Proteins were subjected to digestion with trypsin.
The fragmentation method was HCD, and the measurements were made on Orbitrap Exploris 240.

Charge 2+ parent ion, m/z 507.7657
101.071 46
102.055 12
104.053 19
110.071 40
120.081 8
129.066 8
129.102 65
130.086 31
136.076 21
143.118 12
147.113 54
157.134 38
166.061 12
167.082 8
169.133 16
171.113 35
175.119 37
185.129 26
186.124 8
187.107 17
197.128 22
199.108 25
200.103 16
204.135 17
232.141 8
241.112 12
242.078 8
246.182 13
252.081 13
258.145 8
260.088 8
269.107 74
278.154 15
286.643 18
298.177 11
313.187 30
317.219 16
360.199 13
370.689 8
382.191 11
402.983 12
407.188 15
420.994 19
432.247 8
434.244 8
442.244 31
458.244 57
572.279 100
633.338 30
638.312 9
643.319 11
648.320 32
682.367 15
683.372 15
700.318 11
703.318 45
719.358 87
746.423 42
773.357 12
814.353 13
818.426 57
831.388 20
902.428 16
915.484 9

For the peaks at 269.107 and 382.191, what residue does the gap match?
The distance between the peaks is 113.084, which fits the residue mass of leucine or isoleucine (L/I), 113.084.

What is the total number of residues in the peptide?
9 residues in total.

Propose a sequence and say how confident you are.
1) MHIAQGVMK | confident, 99%

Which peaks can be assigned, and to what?
147.113 (y1) | 278.154 (y2) | 434.244 (y4) | 633.338 (y6) | 746.423 (y7) | 442.244 (y8 2+) | 269.107 (b2) | 382.191 (b3) | 638.312 (b6) | 129.102 (y1-H2O) | 130.086 (y1-NH3) | 360.199 (y3-NH3) | 241.112 (a2) | 313.187 (IAQ internal) | 101.071 (immonium Q) | 104.053 (immonium M) | 110.071 (immonium H)

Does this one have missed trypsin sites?
It has none.

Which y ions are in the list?
y1, y2, y4, y6, y7 and y8.

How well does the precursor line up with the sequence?
A theoretical m/z of 507.7648 puts the error at +1.8 ppm.

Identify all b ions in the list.
b2, b3 and b6.